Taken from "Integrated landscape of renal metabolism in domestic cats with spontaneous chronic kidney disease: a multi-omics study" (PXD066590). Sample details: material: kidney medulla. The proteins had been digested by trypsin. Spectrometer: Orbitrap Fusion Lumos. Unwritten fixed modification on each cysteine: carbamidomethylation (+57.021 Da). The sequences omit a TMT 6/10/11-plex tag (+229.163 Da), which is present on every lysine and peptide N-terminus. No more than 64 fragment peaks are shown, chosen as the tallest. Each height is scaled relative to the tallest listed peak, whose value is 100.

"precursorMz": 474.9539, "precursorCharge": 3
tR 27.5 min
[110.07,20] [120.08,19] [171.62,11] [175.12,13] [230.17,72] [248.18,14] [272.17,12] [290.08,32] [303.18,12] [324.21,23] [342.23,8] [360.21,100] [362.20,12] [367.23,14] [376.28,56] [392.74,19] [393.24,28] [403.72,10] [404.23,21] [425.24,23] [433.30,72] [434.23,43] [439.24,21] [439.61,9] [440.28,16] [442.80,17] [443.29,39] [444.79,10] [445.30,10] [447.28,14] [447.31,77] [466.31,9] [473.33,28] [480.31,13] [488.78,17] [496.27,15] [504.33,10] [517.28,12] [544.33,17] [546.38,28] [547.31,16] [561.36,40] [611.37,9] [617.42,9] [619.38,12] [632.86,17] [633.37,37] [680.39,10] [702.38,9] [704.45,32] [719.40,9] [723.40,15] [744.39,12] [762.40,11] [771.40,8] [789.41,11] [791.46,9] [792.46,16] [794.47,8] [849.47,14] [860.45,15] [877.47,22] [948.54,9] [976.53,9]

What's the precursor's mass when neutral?
The expression (m/z − 1.00728) × 3 evaluates to 1421.840 Da.

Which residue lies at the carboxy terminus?
Lysine [K].

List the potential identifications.
RAFDSAVAK 99%

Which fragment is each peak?
376.28 → y1
447.31 → y2
546.38 → y3
617.42 → y4
704.45 → y5
719.40 → b4
360.21 → b4++
403.72 → b5++
877.47 → b6
439.24 → b6++
976.53 → b7
488.78 → b7++
948.54 → y7-H2O
440.28 → b2-NH3
702.38 → b4-NH3
789.41 → b5-NH3
860.45 → b6-NH3
849.47 → a6
120.08 → imm. F
230.17 → intact tag

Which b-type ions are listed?
b4, b5, b6 and b7.

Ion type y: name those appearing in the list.
y1, y2, y3, y4 and y5.

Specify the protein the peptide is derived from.
MICOS complex subunit MIC60 (IMMT, A0ABI7VZU1), residues 442 to 450.

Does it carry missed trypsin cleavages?
Uncut after R1; total 1.